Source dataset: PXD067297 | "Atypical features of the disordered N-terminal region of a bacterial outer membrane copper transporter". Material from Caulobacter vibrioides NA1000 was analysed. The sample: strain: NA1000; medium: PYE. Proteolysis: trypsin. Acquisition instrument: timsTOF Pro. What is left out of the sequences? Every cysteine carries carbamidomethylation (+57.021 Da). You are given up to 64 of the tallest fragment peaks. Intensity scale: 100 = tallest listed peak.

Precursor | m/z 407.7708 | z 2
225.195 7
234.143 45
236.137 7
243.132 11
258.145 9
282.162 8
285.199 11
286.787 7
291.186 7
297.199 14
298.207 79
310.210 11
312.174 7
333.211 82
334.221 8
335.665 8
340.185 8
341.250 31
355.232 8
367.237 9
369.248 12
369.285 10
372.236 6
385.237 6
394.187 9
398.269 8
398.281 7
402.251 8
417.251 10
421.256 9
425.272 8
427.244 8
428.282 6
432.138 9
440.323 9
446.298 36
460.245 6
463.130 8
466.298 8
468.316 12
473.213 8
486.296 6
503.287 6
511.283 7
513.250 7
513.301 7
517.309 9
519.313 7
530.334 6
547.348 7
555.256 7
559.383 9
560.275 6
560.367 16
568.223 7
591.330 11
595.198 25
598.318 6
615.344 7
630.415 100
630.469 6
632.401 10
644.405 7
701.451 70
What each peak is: 234.143 (y2) | 333.211 (y3) | 369.248 (b4) | 428.282 (y4-H2O) | 446.298 (y4) | 559.383 (y5) | 630.415 (y6) | 701.451 (y7)
Top hit: LAALIVSK
How sure: 99%
Molecular formula: C38H71N9O10; Precursor mass error: -6.6 ppm; Matched intensity: 39%; Backbone bonds with an ion: 6 of 7; Protein match: Uncharacterized protein (CCNA_01119, A0A0H3C7C6); Precursor neutral mass: 813.527 Da